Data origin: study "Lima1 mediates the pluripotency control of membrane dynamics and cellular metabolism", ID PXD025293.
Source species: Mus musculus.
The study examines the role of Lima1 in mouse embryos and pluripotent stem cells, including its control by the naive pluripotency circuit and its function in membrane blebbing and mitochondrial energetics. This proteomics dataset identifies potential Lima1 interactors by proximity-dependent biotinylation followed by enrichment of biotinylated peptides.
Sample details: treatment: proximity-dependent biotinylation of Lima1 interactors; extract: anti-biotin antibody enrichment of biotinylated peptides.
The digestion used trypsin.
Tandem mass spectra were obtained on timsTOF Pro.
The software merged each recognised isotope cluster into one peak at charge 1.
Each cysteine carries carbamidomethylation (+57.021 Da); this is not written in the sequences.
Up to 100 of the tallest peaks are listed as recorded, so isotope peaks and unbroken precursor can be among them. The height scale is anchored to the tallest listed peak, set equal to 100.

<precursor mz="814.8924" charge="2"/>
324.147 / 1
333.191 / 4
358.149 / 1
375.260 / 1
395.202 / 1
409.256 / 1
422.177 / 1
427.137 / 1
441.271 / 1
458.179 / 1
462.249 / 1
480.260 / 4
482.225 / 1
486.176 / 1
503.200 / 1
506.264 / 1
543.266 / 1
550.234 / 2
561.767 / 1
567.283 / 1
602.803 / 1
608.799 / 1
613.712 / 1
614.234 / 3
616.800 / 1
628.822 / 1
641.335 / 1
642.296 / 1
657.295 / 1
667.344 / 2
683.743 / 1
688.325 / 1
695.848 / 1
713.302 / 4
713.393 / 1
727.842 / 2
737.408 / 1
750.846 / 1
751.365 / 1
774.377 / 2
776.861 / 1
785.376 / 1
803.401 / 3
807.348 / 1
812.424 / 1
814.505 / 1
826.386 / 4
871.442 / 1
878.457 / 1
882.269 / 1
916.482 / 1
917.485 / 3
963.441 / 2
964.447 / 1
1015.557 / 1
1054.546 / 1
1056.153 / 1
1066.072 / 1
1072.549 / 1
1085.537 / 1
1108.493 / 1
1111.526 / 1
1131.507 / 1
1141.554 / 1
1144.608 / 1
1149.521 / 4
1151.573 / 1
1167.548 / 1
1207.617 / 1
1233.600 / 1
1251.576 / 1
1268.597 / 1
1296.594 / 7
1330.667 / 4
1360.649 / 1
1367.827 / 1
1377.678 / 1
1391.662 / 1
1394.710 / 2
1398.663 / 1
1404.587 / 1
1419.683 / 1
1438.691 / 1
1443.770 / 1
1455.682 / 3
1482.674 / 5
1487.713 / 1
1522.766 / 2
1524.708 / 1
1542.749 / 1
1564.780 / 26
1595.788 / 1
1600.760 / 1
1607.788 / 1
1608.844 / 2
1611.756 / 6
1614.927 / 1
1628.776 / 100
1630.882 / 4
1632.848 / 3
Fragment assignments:
m/z 333.191: y2
m/z 422.177: b4-CH4SO
m/z 458.179: a4
m/z 462.249: y3-H2O
m/z 480.260: y3
m/z 482.225: b8++
m/z 486.176: b4
m/z 550.234: b5-CH4SO
m/z 614.234: b5
m/z 657.295: HWFW internal
m/z 713.302: b6
m/z 803.401: y5
m/z 826.386: b7
m/z 916.482: y6
m/z 963.441: b8
m/z 964.447: b8 isotope
m/z 1015.557: y7
m/z 1131.507: b9-H2O
m/z 1149.521: b9
m/z 1268.597: a10
m/z 1296.594: b10
m/z 1377.678: y10-NH3
m/z 1394.710: y10
m/z 1482.674: b11
m/z 1524.708: y11-NH3
m/z 1628.776: prec
Best hit: SM[Oxidation]NHQVIHWFWK [99%]
PTMs: oxidation on M2
Elemental formula: C77H105N21O17S
Mass error: -1.0 ppm
Cleavages seen: 9 of 11
Observed mass: 1627.770 Da
Residues whose order the peaks leave open: S1-M2, N3-H4